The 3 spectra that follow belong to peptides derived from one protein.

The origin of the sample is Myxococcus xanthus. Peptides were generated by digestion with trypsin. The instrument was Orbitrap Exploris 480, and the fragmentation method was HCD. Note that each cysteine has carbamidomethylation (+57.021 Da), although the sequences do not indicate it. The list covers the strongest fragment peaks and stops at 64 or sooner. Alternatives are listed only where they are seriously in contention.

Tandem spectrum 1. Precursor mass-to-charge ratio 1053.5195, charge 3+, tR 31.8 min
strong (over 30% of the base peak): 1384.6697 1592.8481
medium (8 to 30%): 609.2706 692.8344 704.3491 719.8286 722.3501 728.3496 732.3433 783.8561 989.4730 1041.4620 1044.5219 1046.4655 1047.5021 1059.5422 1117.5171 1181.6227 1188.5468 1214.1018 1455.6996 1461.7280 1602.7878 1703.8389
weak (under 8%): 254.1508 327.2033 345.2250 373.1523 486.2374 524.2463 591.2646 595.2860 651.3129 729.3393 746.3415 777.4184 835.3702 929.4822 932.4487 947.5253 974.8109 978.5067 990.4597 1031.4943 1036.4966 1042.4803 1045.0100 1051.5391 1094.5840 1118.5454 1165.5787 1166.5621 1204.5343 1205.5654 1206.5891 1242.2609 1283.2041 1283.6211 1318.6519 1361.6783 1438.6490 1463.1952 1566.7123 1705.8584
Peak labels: b5 at 524.2463; b6 at 595.2860; a7 at 704.3491; b13^2 at 719.8286; b7 at 732.3433; y7 at 777.4184; b14^2 at 783.8561; y17^2 at 929.4822; y9 at 947.5253; y27^3 at 974.8109; b18^2 at 989.4730; b10 at 1041.4620; precursor-18^3 at 1047.5021; y19^2 at 1059.5422; y10 at 1094.5840; y21^2 at 1165.5787; y11 at 1181.6227; b11 at 1204.5343; y22^2 at 1214.1018; b13 at 1438.6490; b27-17^2 at 1455.6996; y27^2 at 1461.7280; b14 at 1566.7123; y15 at 1592.8481
Top candidate: HVTGEAHPPDYPHQPSNISFGIFSPLTGR (prob. 99%)

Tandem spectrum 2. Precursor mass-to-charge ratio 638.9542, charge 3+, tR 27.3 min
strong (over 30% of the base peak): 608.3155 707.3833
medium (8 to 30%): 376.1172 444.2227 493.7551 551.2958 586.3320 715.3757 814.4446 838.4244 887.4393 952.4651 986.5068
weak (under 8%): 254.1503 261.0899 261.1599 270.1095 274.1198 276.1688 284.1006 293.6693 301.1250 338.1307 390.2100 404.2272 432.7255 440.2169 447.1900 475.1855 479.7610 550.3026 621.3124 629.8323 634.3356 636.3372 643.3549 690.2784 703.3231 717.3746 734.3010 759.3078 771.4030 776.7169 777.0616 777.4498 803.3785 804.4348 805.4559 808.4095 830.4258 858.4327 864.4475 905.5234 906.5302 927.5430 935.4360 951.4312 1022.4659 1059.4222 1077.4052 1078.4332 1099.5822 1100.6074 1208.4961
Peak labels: b2 at 261.0899; SW internal at 274.1198; y2 at 276.1688; b3 at 376.1172; y3 at 404.2272; a4 at 447.1900; b4 at 475.1855; y4 at 551.2958; y5 at 608.3155; b7 at 690.2784; y6 at 707.3833; b8-18 at 759.3078; y7 at 838.4244; y8-17 at 935.4360; y8 at 952.4651; b10-18 at 1059.4222
Top candidate: MEDVGGTSWNMVGFQTR (prob. 99%)
Likely interfering peptide: EHLHELAGVLVEPVQSR (3+), giving y3 at 390.2100; y5 at 586.3320; y6 at 715.3757; y7 at 814.4446; b8 at 887.4393; b9 at 986.5068

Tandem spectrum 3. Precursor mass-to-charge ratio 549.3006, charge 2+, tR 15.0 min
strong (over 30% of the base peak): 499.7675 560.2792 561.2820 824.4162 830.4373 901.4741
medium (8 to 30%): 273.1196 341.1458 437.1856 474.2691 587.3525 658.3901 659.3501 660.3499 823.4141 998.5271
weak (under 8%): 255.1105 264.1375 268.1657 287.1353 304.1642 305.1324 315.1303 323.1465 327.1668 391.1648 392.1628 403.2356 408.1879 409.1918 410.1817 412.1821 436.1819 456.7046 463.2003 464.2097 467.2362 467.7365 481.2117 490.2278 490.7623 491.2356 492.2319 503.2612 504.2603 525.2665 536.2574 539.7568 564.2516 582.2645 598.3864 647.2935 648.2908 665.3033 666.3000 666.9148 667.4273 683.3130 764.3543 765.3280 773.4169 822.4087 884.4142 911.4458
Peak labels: b3 at 268.1657; y2-17 at 287.1353; y2 at 304.1642; AGDA internal at 315.1303; PAGD internal at 341.1458; y3 at 403.2356; PAGDA internal at 412.1821; y4 at 474.2691; y10-18^2 at 490.7623; y10^2 at 499.7675; PAGDAL internal at 525.2665; y5 at 587.3525; y6 at 658.3901; y7 at 773.4169; y8 at 830.4373; y9 at 901.4741; y10 at 998.5271
Top candidate: VPAGDALAVER (prob. 99%)

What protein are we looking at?
Methylenetetrahydrofolate--tRNA-(uracil-5-)-methyltransferase TrmFO (trmFO, Q9S449).

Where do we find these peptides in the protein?
VPAGDALAVER (91-101), MEDVGGTSWNMVGFQTR (270-286), HVTGEAHPPDYPHQPSNISFGIFSPLTGR (388-416).

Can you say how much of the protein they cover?
12% (57 of 457 residues).